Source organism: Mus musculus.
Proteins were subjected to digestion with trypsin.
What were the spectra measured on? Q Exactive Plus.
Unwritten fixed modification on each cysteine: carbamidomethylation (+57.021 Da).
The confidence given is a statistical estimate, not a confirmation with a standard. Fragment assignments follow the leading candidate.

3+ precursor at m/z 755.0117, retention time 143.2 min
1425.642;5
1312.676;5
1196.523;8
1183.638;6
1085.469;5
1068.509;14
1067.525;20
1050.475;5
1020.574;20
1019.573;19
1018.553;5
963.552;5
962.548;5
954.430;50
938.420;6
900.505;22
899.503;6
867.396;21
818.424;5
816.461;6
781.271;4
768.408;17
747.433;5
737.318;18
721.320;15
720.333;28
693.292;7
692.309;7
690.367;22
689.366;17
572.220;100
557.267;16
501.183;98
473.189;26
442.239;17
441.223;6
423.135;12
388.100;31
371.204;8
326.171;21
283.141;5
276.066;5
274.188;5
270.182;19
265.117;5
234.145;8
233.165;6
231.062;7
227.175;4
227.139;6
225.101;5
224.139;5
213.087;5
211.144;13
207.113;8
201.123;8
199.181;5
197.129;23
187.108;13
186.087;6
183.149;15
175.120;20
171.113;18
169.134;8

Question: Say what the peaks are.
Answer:
  234.145 y2+
  371.204 y3+
  442.239 y4+
  557.267 y5+
  720.333 y6+
  867.396 y7+
  954.430 y8+
  1067.525 y9+
  171.113 b2+
  270.182 b3+
  692.309 b6+
  1196.523 b11+
  1050.475 y9-NH3+
  423.135 FCD internal

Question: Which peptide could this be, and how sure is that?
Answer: IGVFCDFDGGQLSFYDAHSK
How sure: firm, 99%